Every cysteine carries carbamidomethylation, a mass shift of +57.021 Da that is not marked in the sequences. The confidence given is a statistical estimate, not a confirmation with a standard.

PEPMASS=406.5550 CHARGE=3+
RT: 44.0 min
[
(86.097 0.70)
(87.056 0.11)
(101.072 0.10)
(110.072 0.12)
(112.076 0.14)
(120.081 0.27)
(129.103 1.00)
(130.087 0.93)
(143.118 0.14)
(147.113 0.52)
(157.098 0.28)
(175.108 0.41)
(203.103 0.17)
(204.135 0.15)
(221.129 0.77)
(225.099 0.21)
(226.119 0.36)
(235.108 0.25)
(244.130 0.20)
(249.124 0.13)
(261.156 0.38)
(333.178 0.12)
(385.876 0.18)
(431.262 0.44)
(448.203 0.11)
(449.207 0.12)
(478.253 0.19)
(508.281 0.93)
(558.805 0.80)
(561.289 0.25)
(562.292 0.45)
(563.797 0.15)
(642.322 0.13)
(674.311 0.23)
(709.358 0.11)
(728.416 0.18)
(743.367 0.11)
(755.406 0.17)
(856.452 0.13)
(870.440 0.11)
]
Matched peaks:
- y1, 147.11
- y2, 261.16
- y4, 431.26
- y9 2+, 508.28
- y10 2+, 558.81
- b2, 203.10
- b6, 674.31
- y1-H2O, 129.10
- y1-NH3, 130.09
- y2-NH3, 244.13
- a2, 175.11
- immonium L/I, 86.10
- immonium N, 87.06
Likeliest peptide: TTARDELGLNK
P(correct): 99%
Other candidates: -
Chemical formula: C50H88N16O19
Calculated monoisotopic mass: 1216.6412 Da
Precursor mass error: +1.6 ppm
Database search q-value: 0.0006
Organism: Mus musculus
Observed mass: 1216.643 Da
Termini: one end was not made by the enzyme
Stretches of unproven order: A3-E6, G8-L9

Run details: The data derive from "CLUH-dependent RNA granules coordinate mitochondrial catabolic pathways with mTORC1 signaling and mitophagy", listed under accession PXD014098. Sample: Mus musculus. Recorded for this sample: material: primary hepatocytes; genotype: liver-specific Cluh knockout. Digested with trypsin. Mass spectrometer Q Exactive, fragmentation HCD.